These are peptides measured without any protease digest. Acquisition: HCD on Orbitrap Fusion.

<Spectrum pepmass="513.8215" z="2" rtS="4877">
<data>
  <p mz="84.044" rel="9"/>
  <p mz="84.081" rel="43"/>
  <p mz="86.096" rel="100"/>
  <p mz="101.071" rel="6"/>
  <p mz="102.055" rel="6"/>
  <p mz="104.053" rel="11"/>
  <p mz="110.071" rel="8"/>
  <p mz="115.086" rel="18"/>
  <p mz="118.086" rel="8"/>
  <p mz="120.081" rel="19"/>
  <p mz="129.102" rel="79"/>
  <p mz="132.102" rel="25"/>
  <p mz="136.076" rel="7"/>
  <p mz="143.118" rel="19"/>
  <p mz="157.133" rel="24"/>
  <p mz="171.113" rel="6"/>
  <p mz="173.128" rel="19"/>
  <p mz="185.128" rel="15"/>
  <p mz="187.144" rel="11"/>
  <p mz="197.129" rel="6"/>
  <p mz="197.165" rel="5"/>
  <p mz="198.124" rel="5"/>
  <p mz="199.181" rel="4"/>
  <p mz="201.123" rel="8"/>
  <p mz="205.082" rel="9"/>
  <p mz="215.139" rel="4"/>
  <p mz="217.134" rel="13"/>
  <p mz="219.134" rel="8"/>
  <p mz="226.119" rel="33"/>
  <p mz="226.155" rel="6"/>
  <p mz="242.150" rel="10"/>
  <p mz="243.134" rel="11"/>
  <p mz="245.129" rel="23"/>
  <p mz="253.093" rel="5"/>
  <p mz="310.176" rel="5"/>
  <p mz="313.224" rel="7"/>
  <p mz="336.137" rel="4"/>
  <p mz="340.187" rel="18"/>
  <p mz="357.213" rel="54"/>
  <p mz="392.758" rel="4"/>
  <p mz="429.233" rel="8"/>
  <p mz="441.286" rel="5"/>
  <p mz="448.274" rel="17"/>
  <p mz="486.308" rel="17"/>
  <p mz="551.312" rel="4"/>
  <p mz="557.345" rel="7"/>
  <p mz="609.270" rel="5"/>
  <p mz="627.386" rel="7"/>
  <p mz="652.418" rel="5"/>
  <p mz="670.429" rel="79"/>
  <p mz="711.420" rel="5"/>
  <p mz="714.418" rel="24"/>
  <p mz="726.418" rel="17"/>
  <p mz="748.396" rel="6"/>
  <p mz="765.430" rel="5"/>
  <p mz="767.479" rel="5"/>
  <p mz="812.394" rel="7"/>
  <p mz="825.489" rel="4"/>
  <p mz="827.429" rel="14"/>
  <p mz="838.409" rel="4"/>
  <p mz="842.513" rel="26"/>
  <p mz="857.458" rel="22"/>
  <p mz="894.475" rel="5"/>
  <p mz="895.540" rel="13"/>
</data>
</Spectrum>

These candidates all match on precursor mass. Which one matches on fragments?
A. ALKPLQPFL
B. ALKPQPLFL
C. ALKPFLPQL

Answer C: ALKPFLPQL. For the b and y ions, the match counts are 7 for A, 7 for B and 11 for C.

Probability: 99%
Peak annotations:
Imm-Q-NH3: 84.044
Imm-K-NH3: 84.081
Imm-L/I: 86.096
Imm-Q: 101.071
Imm-F: 120.081
y1: 132.102
a2: 157.133
b2: 185.128
b4-NH3++: 197.129
PQ-CO internal: 198.124
PF-CO internal: 217.134
PQ internal: 226.119
KP internal: 226.155
y2-H2O: 242.150
y2-NH3: 243.134
PF internal: 245.129
b3: 313.224
y3-NH3: 340.187
y3: 357.213
b8++: 448.274
LKPF internal: 486.308
b5: 557.345
b6-H2O: 652.418
b6: 670.429
y6: 714.418
b7: 767.479
y7-NH3: 825.489
y7: 842.513
b8: 895.540